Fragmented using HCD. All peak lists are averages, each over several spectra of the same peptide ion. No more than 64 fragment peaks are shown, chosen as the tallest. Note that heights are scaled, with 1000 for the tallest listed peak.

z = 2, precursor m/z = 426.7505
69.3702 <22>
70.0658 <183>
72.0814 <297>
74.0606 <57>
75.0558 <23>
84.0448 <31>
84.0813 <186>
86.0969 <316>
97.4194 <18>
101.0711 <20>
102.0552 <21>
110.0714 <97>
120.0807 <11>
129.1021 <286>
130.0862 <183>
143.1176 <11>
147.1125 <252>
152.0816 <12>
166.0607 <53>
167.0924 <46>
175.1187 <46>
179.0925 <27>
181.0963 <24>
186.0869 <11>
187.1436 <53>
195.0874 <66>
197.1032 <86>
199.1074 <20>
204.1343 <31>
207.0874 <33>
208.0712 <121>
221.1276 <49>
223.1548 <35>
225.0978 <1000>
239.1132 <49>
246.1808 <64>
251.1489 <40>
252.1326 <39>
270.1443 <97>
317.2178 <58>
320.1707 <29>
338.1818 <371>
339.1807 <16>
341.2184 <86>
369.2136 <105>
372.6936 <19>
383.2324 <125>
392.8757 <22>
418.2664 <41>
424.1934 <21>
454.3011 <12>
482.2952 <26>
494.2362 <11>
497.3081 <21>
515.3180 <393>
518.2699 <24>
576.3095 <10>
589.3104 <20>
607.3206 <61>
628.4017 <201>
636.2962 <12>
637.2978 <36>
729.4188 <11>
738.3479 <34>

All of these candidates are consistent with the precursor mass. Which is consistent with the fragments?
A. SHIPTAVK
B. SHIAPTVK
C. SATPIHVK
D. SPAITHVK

The answer is A. The number of matched b and y ions is 10 for A, 8 for B, 4 for C and 5 for D.

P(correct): 99%
Assignments:
- 147.1125: y1
- 246.1808: y2
- 317.2178: y3
- 418.2664: y4
- 515.3180: y5
- 628.4017: y6
- 383.2324: y7++
- 225.0978: b2
- 338.1818: b3
- 607.3206: b6
- 129.1021: y1-H2O
- 130.0862: y1-NH3
- 497.3081: y5-H2O
- 207.0874: b2-H2O
- 320.1707: b3-H2O
- 518.2699: b5-H2O
- 589.3104: b6-H2O
- 197.1032: a2
- 181.0963: int. PT-H2O
- 199.1074: int. PT
- 223.1548: int. HI-CO
- 251.1489: int. HI
- 252.1326: int. PTA-H2O
- 270.1443: int. PTA
- 369.2136: int. PTAV
- 70.0658: P immonium
- 72.0814: V immonium
- 74.0606: T immonium
- 84.0813: K-NH3 immonium
- 86.0969: L/I immonium
- 110.0714: H immonium
- 339.1807: b3 isotope